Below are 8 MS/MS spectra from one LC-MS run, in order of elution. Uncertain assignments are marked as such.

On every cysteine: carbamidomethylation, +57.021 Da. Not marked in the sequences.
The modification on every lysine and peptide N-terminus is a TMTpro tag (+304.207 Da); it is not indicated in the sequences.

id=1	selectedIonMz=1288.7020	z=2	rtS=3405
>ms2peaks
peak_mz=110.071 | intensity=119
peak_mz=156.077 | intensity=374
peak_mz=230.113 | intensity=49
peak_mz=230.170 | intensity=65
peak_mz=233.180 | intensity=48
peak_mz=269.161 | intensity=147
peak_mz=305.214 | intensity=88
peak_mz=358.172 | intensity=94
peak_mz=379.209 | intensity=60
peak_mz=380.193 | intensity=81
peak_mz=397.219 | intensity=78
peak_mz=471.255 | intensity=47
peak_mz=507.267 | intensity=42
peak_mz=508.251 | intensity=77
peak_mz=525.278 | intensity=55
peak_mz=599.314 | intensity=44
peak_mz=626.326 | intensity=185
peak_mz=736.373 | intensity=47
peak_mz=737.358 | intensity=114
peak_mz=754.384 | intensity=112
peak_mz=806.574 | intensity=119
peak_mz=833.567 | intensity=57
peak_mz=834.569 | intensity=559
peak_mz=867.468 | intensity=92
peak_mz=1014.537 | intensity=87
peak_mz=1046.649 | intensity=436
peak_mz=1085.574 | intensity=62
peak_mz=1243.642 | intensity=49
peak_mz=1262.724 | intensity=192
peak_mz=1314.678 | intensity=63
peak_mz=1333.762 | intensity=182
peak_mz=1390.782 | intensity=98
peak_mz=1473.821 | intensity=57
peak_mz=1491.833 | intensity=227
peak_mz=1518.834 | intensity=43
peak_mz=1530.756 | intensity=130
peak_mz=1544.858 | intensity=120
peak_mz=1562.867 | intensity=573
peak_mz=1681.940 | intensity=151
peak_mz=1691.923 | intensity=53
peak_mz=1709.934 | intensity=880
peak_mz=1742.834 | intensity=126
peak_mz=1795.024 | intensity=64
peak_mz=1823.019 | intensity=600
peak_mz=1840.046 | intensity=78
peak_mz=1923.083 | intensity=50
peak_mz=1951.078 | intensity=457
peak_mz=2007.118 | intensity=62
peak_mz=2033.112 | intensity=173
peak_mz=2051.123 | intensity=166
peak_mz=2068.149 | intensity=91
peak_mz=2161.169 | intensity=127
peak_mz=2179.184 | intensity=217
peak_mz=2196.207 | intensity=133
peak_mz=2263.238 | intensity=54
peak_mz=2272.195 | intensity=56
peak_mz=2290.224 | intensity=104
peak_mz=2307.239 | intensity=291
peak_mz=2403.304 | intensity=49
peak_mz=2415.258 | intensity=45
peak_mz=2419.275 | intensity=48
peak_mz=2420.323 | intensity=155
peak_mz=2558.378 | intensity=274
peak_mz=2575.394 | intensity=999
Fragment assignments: y1 156.077; y2 269.161; y3 397.219; y4 525.278; y5 626.326; y6 754.384; y7 867.468; y8 1014.537; y9 1085.574; y11 1243.642; y12 1314.678; y14 1530.756; y16 1742.834; b2 834.569; b4 1046.649; b6 1262.724; b7 1333.762; b8 1390.782; b9 1491.833; b10 1562.867; b11 1709.934; b12 1823.019; b13 1951.078; y3-H2O 379.209; y3-NH3 380.193; y4-H2O 507.267; y4-NH3 508.251; y6-H2O 736.373; y6-NH3 737.358; b9-H2O 1473.821; b10-H2O 1544.858; b11-H2O 1691.923; b16-H2O 2290.224; b17-H2O 2403.304; a2 806.574; a11 1681.940; a12 1795.024; a13 1923.083; int(QT) 230.113; int(QTQ) 358.172; int(IQTQ) 471.255; imm(H) 110.071; tag ion 305.214
Assignment: PKPDSEAGTAFIQTQQLH, confident

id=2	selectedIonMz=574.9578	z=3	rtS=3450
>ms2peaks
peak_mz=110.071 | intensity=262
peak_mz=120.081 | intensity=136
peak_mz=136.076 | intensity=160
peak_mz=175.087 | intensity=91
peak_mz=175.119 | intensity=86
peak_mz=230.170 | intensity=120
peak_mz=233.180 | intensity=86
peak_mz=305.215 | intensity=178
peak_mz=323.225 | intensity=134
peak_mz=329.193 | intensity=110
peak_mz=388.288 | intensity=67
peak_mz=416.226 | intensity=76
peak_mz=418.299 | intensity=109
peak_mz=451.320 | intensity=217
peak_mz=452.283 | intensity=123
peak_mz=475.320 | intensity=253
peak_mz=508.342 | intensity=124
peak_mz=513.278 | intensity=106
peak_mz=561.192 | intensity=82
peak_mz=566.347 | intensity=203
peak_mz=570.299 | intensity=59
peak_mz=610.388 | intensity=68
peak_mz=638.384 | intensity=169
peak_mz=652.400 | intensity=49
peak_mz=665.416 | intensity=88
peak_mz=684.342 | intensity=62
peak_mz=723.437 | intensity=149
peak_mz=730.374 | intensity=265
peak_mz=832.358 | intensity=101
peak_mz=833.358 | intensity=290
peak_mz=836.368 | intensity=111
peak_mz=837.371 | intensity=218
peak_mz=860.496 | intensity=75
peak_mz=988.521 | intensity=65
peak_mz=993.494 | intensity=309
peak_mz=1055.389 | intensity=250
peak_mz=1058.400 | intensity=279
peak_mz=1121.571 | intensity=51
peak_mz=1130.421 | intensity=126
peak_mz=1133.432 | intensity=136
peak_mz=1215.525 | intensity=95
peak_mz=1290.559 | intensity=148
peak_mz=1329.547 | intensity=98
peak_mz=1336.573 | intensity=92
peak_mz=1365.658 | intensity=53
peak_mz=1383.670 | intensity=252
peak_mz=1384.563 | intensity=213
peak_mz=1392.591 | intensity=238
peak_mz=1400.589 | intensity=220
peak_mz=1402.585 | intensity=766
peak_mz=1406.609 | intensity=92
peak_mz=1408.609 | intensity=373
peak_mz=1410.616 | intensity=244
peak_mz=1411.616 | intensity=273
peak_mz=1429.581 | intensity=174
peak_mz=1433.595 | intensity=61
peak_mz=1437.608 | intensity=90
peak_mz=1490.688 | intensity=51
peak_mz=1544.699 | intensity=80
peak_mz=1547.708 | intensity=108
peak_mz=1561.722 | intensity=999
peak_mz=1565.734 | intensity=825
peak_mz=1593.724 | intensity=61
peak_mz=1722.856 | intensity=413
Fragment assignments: y1 451.320; y2 508.342; y6 993.494; b1 452.283; b3 730.374; b7 1215.525; parent 1722.856; imm(F) 120.081; imm(Y) 136.076; tag ion 305.215
Assignment: FYDANYDGK with a sodium ion in place of a proton (+21.982 Da) (unlocalised), possible

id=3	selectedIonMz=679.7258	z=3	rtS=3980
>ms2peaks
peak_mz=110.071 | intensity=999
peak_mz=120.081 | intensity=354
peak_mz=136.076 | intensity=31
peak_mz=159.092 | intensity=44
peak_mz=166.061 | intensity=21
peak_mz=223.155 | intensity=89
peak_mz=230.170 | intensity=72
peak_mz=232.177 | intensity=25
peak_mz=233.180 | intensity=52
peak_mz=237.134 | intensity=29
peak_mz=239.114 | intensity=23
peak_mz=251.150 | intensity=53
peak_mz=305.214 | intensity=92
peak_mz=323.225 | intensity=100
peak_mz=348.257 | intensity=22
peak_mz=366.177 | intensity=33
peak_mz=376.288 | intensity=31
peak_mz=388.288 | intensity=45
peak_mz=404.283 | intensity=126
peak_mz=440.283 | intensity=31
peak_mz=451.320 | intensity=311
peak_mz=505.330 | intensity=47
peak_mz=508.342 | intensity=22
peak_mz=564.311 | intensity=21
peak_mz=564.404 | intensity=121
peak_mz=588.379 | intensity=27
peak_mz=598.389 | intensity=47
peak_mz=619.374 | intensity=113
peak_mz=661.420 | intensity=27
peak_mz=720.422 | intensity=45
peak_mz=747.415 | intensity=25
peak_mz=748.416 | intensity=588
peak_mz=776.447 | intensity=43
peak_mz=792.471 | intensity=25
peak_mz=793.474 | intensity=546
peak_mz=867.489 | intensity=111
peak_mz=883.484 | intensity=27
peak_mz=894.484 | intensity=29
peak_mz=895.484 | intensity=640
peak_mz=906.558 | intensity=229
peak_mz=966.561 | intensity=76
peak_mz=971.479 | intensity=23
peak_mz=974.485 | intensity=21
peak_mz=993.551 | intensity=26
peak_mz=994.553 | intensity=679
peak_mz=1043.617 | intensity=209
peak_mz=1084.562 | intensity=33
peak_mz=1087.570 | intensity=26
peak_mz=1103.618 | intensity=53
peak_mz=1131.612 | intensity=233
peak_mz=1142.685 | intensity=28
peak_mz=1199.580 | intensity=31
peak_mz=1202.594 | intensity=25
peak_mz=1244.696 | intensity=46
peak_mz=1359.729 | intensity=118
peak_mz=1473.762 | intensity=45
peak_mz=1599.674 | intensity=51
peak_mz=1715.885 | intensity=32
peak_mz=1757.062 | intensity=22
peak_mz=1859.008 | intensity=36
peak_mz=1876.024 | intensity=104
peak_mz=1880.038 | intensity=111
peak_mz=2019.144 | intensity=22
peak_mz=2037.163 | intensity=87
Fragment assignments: y1 451.320; y2 564.404; y4 793.474; y5 906.558; y6 1043.617; y7 1142.685; b1 404.283; b2 505.330; b3 619.374; b4 748.416; b5 895.484; b6 994.553; b7 1131.612; b8 1244.696; b9 1359.729; b10 1473.762; y3-NH3 661.420; y4-NH3 776.447; a1 376.288; a4 720.422; a5 867.489; a6 966.561; a7 1103.618; parent 2037.163; int(HI-CO) 223.155; int(VH) 237.134; int(HI) 251.150; int(HIN[+0.9840]) 366.177; imm(H) 110.071; imm(F) 120.081; tag ion 305.214
Assignment: VTNEFVHIN[+0.9840]NLK, likely; or VTNEFVHINN[+0.9840]LK, unlikely
These differ only in where the modification sits.

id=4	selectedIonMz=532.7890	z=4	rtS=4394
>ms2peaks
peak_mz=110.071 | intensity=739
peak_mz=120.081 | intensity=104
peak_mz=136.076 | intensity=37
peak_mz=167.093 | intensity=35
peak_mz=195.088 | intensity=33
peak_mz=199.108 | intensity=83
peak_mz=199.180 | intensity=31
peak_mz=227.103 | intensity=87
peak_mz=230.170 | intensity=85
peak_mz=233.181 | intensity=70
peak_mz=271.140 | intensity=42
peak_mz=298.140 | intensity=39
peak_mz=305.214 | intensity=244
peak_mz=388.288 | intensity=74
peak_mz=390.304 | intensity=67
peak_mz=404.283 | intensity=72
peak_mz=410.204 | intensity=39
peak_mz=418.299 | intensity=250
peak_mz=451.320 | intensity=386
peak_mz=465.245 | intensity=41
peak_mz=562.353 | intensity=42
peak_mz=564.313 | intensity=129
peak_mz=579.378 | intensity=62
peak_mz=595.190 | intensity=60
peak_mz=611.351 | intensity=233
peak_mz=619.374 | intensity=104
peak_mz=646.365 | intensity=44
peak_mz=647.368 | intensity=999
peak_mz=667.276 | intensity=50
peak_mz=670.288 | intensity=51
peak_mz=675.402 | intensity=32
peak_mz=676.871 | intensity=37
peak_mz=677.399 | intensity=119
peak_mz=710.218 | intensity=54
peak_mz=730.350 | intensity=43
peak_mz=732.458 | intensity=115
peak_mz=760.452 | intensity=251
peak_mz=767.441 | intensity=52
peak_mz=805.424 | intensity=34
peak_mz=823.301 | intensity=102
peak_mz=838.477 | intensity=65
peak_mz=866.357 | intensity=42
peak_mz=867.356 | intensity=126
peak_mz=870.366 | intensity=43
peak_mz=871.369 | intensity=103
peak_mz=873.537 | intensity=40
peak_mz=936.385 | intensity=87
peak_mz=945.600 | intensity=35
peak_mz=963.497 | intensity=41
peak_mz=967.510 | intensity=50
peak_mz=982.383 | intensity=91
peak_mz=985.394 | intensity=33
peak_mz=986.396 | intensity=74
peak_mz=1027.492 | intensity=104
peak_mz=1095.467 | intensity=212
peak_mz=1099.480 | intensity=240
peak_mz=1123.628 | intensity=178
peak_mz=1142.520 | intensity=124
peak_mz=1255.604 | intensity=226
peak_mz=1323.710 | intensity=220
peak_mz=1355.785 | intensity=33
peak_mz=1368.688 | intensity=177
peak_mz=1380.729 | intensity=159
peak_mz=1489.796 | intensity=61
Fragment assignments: y1 451.320; y2 611.351; y4 805.424; y6 1027.492; y7 1142.520; y8 1255.604; y9 1368.688; b1 418.299; b3 647.368; b4 760.452; b5 873.537; b9 1323.710; b10 1380.729; a1 390.304; a3 619.374; a4 732.458; int(GH-CO) 167.093; int(GH) 195.088; imm(H) 110.071; tag ion 305.214
Assignment: LDNILLDAEGHCK with a sodium ion in place of a proton (+21.982 Da) (unlocalised), probable

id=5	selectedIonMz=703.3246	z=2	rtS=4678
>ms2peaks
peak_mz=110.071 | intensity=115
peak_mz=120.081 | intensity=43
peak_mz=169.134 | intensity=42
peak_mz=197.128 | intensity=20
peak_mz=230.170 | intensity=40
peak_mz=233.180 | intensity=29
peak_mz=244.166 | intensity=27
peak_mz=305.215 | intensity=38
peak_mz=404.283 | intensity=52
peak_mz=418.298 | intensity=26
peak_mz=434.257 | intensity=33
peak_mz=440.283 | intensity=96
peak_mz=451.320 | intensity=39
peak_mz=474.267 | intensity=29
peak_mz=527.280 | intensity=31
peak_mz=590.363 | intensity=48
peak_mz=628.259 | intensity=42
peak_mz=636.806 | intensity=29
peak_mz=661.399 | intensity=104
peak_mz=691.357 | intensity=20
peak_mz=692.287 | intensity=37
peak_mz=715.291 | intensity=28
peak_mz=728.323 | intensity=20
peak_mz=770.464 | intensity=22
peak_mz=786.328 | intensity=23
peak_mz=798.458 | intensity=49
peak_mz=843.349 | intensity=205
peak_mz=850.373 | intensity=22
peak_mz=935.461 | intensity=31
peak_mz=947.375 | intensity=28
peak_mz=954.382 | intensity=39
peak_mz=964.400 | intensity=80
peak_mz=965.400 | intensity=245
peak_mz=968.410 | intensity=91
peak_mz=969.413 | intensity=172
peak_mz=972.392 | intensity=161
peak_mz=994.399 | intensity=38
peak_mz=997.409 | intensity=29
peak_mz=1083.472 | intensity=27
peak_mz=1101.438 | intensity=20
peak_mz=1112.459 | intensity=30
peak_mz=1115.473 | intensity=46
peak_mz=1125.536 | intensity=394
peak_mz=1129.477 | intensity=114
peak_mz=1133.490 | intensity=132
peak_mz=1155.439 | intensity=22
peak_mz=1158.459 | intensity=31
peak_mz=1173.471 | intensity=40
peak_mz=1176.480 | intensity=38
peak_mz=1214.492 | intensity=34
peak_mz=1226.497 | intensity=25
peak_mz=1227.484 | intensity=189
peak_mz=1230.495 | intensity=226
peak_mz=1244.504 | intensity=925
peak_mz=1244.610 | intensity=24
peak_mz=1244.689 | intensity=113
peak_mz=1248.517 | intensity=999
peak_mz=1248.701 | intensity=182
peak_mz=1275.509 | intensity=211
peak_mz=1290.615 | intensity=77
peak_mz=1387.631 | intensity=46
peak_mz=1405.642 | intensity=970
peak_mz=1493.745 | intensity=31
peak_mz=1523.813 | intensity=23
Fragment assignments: y5 628.259; y6 715.291; y7 786.328; y8 843.349; y9 972.392; b1 434.257; b4 691.357; b8 1125.536; y9-H2O 954.382; parent 1405.642; imm(F) 120.081; tag ion 305.215
Assignment: EEGASPLDFD plus a sodium ion in place of a proton (+21.982 Da), site not determined, possible

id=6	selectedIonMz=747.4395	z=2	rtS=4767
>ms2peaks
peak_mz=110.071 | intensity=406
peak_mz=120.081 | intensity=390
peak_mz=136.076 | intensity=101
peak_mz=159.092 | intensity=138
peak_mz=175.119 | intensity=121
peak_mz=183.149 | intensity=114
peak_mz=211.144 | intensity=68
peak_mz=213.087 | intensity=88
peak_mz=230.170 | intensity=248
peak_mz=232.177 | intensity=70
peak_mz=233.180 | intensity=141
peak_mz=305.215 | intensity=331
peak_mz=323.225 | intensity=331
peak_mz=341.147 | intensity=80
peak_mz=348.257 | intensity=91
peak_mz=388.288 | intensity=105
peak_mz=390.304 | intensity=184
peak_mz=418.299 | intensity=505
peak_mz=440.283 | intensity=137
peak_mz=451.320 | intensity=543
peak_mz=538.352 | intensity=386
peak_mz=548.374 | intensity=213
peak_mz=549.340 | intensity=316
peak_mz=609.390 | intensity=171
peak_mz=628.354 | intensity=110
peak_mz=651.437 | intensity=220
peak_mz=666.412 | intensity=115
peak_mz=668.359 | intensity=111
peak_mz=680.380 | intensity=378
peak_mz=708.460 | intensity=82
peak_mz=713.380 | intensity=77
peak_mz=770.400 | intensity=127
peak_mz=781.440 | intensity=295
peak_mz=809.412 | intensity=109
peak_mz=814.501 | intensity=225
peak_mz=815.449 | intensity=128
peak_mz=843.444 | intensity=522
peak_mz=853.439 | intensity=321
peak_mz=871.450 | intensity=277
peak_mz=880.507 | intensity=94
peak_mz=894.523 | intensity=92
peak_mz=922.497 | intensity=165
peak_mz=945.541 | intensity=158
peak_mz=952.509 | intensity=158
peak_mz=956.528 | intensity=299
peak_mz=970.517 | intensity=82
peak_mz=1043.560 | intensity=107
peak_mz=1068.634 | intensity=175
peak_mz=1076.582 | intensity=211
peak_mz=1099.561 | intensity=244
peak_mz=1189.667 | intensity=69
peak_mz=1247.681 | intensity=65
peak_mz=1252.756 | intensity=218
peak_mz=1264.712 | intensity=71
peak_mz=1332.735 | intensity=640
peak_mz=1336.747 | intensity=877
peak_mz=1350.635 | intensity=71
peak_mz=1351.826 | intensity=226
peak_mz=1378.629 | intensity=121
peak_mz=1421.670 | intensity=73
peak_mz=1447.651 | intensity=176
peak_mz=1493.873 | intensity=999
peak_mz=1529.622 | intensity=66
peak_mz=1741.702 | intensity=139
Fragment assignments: y1 451.320; y2 538.352; y3 651.437; y4 814.501; y5 945.541; y6 1076.582; b1 418.299; b2 549.340; b3 680.380; b4 843.444; b5 956.528; b6 1043.560; a1 390.304; a4 815.449; parent 1493.873; imm(Y) 136.076; tag ion 305.215
Assignment: LMMYISK, confident

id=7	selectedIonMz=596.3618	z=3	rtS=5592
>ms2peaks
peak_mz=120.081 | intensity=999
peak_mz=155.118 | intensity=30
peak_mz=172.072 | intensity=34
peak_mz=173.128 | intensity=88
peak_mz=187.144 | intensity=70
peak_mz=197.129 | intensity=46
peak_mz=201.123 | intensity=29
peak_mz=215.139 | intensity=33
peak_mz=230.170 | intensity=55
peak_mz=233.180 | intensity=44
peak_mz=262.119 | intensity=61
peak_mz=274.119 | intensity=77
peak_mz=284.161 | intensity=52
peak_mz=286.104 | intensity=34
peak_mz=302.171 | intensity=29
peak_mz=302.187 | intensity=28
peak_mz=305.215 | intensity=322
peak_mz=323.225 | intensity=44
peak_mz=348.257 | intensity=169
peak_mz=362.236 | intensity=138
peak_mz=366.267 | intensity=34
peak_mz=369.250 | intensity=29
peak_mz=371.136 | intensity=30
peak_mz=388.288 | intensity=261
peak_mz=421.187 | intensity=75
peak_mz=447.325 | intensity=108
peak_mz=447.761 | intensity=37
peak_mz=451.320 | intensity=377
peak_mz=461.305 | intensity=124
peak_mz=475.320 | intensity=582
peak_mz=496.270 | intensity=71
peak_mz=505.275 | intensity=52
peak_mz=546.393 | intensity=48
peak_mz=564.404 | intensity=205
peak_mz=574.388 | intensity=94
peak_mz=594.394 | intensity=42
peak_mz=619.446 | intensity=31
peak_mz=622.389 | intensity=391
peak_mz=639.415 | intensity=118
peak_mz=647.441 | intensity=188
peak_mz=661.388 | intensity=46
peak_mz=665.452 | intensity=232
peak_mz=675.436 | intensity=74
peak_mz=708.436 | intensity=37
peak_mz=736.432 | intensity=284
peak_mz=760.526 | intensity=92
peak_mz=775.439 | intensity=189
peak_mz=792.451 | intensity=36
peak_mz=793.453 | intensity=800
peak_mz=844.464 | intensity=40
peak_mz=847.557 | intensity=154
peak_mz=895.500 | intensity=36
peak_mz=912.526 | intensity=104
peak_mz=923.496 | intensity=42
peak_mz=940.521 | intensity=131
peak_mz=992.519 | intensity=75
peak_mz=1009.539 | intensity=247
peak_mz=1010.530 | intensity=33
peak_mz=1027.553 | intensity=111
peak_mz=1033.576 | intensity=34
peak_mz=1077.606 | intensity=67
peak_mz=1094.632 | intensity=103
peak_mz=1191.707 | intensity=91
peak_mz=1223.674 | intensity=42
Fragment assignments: y1 451.320; y2 564.404; y3 647.441; y4 760.526; y5 847.557; b1 362.236; b2 475.320; b3 622.389; b4 736.432; b5 793.453; b6 940.521; b7 1027.553; b9 1223.674; y2-H2O 546.393; b5-H2O 775.439; b6-NH3 923.496; b7-H2O 1009.539; b7-NH3 1010.530; a2 447.325; a3 594.394; a4 708.436; a6 912.526; int(NG) 172.072; int(SI-CO) 173.128; int(IT[-18.0106]) 197.129; int(SI) 201.123; int(FN) 262.119; int(SIT[-18.0106]) 284.161; imm(F) 120.081; tag ion 305.215
Assignment: GIFNGFSIT[-18.0106]LK, possible; or GIFNGFS[-18.0106]ITLK, unlikely
These differ only in where the modification sits.

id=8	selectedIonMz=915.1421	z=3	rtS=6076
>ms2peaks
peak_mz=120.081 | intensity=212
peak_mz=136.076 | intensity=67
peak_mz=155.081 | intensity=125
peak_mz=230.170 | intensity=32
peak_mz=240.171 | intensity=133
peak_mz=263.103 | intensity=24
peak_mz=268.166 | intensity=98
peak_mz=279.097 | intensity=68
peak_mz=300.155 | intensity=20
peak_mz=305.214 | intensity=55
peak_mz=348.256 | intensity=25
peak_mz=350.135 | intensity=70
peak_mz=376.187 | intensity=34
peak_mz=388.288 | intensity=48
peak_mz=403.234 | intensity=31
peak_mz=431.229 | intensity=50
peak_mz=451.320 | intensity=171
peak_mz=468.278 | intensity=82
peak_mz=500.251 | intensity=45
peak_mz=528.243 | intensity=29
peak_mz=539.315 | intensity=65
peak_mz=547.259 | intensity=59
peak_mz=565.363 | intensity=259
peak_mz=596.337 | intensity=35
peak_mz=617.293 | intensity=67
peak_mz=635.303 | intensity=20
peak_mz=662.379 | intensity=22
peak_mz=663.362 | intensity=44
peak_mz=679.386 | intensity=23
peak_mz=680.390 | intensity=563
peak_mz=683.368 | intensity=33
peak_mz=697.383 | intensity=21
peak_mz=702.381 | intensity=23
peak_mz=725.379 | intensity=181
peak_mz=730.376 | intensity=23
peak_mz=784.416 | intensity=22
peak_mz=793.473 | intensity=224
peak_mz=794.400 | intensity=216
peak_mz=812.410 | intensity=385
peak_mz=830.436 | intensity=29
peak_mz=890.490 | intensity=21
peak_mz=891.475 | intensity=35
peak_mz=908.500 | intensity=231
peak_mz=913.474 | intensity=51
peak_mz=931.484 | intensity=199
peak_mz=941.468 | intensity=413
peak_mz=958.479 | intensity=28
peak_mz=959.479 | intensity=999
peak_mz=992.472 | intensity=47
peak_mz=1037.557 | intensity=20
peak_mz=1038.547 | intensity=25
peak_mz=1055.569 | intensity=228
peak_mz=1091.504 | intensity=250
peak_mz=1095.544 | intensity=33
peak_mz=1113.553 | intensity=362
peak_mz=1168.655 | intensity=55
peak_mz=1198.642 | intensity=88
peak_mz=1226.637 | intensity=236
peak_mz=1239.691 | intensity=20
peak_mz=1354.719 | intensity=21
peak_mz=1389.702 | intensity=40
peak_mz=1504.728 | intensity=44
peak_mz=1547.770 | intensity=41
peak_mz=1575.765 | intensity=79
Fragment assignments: y1 451.320; y2 565.363; y3 680.390; y4 793.473; y5 908.500; y6 1055.569; y7 1168.655; y8 1239.691; y9 1354.719; b1 468.278; b2 539.315; b3 596.337; b4 725.379; b5 812.410; b6 959.479; b8 1113.553; b9 1226.637; b10 1389.702; b11 1504.728; b12 1575.765; y3-H2O 662.379; y3-NH3 663.362; y5-H2O 890.490; y5-NH3 891.475; y6-H2O 1037.557; y6-NH3 1038.547; b5-H2O 794.400; b6-H2O 941.468; b8-H2O 1095.544; a4 697.383; a5 784.416; a6 931.484; a9 1198.642; a12 1547.770; int(PG) 155.081; int(FD) 263.103; int(PGI) 268.166; int(YD) 279.097; int(DAL) 300.155; int(YDA) 350.135; int(LFD) 376.187; int(PGIY) 431.229; int(PGIYDA) 617.293; imm(F) 120.081; imm(Y) 136.076; tag ion 305.214
Assignment: YAGESFPGIYDALFDIN[+0.9840]NK, confident

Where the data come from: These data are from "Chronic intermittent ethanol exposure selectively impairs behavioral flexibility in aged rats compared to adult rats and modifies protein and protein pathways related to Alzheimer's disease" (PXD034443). Origin (species): Rattus norvegicus. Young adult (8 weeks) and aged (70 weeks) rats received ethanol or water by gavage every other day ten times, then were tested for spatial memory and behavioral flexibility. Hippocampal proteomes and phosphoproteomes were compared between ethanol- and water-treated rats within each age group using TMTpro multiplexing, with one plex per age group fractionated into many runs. The sample: material: hippocampus; time: aged (70 weeks old at start); tmt mix: ethanol gavage and water gavage rats; fraction: 3. The enzyme used for digestion was trypsin. MS instrument: Q Exactive HF.